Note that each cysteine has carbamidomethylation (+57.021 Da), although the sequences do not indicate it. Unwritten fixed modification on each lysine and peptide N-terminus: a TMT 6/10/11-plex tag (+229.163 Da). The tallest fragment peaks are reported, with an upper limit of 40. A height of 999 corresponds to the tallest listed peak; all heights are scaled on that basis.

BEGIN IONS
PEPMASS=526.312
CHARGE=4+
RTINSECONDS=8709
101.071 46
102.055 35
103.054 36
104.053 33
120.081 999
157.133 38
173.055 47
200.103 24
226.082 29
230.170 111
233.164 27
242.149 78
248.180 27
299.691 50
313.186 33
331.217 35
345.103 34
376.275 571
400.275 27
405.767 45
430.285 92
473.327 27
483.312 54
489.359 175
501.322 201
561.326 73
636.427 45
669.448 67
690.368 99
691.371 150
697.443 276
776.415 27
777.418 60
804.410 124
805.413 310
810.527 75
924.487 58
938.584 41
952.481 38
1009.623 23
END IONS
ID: LGTPVLQALGDGDFIK
Conf.: confident
Modifications: only the fixed ones
Elemental formula: C91[13C]8H162N20[15N]2O27
Matched intensity: 68%
Bond coverage: 9 of 15
Source protein: Phosphoenolpyruvate carboxykinase [GTP], mitochondrial (Pck2, Q8BH04)
Location: 194-209
Organism: Mus musculus
Neutral mass: 2101.219 Da
Residues the ladder does not order: L1-G2, P4-V5, L9-D13
Ion assignments:
120.081 F immonium
376.275 y1+
697.443 b5+
501.322 b3+
489.359 y2+
230.170 whole tag
242.149 int. LQ
810.527 b6+
669.448 a5+
483.312 b3-H2O+
173.055 int. GD
101.071 Q immonium
636.427 y3+
938.584 b7+
345.103 int. GDGD
313.186 int. LQA
473.327 a3+
400.275 b2+
200.103 int. QA
1009.623 b8+

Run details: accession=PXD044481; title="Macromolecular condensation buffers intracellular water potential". Species of origin: Mus musculus. Proteins were proteolysed with trypsin. The instrument in this experiment was Q Exactive; ions were fragmented by HCD.